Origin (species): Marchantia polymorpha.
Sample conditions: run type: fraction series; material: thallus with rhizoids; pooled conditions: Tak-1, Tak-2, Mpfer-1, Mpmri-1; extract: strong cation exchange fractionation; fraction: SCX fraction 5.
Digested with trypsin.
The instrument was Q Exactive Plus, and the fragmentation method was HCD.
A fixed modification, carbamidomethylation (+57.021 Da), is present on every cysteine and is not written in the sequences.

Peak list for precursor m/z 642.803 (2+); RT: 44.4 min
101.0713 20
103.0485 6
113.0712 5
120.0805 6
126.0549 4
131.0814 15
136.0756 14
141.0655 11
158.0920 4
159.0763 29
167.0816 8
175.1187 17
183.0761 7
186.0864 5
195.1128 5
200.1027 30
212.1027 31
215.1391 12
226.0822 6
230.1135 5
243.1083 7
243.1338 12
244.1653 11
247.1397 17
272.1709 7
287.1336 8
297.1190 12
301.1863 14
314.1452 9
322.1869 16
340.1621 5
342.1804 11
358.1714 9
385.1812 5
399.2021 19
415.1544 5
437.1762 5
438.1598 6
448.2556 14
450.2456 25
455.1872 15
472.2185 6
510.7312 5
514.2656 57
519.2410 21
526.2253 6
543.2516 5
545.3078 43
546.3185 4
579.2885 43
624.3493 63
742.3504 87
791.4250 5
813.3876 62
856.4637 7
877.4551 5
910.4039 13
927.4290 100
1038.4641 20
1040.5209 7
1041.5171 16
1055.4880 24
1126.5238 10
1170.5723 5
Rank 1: ASAQNAYEQFR
Assignment confidence: high, 99%
Molecular formula: C55H81N17O19 | Theoretical neutral mass: 1283.5895 Da | Measured neutral mass: 1283.591 Da | Order not fixed by the main ion series: A1-S2
Interpreted peaks:
101.0713 20 imm Q
103.0485 6 ?
113.0712 5 ?
120.0805 6 imm F
126.0549 4 ?
131.0814 15 a2
136.0756 14 imm Y
141.0655 11 b2-H2O
158.0920 4 y1-NH3
159.0763 29 b2
167.0816 8 ?
175.1187 17 y1
183.0761 7 ?
186.0864 5 internal NA
195.1128 5 ?
200.1027 30 internal AQ
212.1027 31 b3-H2O
215.1391 12 ?
226.0822 6 ?
230.1135 5 b3
243.1083 7 internal QN
243.1338 12 ?
244.1653 11 ?
247.1397 17 ?
272.1709 7 ?
287.1336 8 internal SAQ
297.1190 12 ?
301.1863 14 ?
314.1452 9 internal AQN
322.1869 16 y2
340.1621 5 b4-H2O
342.1804 11 ?
358.1714 9 b4
385.1812 5 internal AQNA
399.2021 19 ?
415.1544 5 ?
437.1762 5 ?
438.1598 6 ?
448.2556 14 ?
450.2456 25 y3
455.1872 15 b5-NH3
472.2185 6 b5
510.7312 5 ?
514.2656 57 ?
519.2410 21 y8-H2O++
526.2253 6 b6-NH3
543.2516 5 b6
545.3078 43 ?
546.3185 4 ?
579.2885 43 y4
624.3493 63 ?
742.3504 87 y5
791.4250 5 ?
813.3876 62 y6
856.4637 7 ?
877.4551 5 ?
910.4039 13 y7-NH3
927.4290 100 y7
1038.4641 20 y8-NH3
1040.5209 7 ?
1041.5171 16 ?
1055.4880 24 y8
1126.5238 10 y9
1170.5723 5 ?